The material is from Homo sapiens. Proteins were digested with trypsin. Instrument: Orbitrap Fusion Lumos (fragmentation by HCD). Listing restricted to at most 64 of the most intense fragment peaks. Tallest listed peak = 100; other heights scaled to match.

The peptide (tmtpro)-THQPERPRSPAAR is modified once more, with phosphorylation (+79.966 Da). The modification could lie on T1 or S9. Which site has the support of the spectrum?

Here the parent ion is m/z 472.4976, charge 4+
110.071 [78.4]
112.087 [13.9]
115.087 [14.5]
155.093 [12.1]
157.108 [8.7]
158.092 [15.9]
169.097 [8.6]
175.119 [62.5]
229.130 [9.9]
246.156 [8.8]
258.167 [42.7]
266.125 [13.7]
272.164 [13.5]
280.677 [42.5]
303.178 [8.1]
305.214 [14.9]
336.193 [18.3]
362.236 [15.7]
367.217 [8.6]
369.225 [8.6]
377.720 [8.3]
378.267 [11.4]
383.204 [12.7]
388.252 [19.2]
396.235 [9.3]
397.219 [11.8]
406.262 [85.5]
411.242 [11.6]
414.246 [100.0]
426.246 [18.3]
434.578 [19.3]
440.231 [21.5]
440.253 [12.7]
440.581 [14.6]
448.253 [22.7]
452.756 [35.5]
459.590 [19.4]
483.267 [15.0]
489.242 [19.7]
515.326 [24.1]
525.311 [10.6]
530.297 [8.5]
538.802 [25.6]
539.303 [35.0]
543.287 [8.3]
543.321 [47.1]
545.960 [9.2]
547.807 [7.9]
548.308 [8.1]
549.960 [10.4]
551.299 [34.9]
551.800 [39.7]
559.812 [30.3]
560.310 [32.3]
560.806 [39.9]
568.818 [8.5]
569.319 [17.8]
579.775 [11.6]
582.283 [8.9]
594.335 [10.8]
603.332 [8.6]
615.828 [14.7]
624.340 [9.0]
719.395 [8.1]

The modification must be on S9, not on T1, to fit b3^2 at 336.193, b1 at 406.262 and b2 at 543.321. Site = S9; peptide = (tmtpro)-THQPERPRS(ph)PAAR.

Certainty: confident, 99%
Annotated peaks: 110.071 [imm(H)] | 112.087 [imm(R-17)] | 157.108 [y1-18] | 158.092 [y1-17] | 169.097 [internal-PA] | 175.119 [y1] | 229.130 [y2-17] | 246.156 [y2] | 266.125 [internal-HQ] | 272.164 [b2^2] | 305.214 [cleaved tag] | 336.193 [b3^2] | 378.267 [a1] | 383.204 [internal-PER] | 396.235 [y4-18] | 397.219 [y4-17] | 406.262 [b1] | 414.246 [y4] | 440.231 [b5-18^2] | 483.267 [y5-98] | 515.326 [a2] | 525.311 [b2-18] | 539.303 [internal-ERPR] | 543.321 [b2] | 559.812 [y10-98^2] | 560.310 [y10-98^2 13C]